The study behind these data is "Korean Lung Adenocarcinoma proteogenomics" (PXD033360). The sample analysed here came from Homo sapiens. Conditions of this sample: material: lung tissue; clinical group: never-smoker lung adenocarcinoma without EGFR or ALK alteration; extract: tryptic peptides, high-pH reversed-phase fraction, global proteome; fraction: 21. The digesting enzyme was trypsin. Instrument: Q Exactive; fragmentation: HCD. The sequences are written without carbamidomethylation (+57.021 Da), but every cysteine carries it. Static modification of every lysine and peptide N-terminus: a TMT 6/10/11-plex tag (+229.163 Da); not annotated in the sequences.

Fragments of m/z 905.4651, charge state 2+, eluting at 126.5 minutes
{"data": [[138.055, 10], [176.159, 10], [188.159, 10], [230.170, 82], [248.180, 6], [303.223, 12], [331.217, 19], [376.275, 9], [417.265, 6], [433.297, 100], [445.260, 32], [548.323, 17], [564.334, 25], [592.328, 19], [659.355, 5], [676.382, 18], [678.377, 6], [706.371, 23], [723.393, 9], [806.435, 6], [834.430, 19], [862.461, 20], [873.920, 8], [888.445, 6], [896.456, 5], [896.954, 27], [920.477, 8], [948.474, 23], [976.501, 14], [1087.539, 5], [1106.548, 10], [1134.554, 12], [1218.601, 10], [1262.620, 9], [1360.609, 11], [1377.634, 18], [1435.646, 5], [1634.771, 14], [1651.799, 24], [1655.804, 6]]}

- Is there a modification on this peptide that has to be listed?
  None.

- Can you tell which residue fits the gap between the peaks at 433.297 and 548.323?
  For a gap of 115.026, the match is aspartate (D), with residue mass 115.027.

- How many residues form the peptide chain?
  11 amino acid residues.

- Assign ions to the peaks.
  376.275  y1+ +K
433.297  y2+ +G
548.323  y3+ +D
676.382  y4+ +Q
862.461  y5+ +W
976.501  y6+ +N
1218.601  y8+ +NQ
331.217  b1+ +T
445.260  b2+ +N
592.328  b3+ +F
706.371  b4+ +N
834.430  b5+ +Q
948.474  b6+ +N
1134.554  b7+ +W
1262.620  b8+ +Q
1377.634  b9+ +D
659.355  y4-NH3+
1087.539  y7-NH3+
1360.609  b9-NH3+
303.223  a1+
417.265  a2+
564.334  a3+
678.377  a4+
806.435  a5+
920.477  a6+
896.456  precursor-H2O++
896.954  precursor-NH3++
230.170  whole tag

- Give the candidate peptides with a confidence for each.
  TNFNQNWQDGK - near certain

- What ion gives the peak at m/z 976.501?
  Peak m/z 976.501 -> y6+: the last 6 residues (NWQDGK), charge 1+.

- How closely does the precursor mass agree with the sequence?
  By calculation the m/z is 905.4678, which means an error of -3.0 ppm.